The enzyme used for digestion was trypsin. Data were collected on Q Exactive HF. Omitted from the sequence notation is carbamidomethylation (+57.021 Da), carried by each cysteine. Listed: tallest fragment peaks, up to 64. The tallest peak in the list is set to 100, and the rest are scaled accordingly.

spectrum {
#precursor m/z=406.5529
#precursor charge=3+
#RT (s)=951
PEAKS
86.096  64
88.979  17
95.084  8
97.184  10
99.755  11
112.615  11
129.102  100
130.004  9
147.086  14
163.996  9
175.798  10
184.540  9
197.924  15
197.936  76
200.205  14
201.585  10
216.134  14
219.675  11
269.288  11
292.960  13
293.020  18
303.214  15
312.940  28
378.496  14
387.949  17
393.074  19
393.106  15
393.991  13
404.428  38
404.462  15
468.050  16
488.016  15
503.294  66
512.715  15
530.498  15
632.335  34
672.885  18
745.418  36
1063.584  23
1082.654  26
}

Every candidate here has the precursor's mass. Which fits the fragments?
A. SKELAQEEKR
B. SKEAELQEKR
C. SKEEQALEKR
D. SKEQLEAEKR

Chosen: D (SKEQLEAEKR).

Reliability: secure
Fragment matches: y4 at 503.29 | imm(L/I) at 86.10 | y6 at 745.42 | y5 at 632.34 | y2 at 303.21 | b2 at 216.13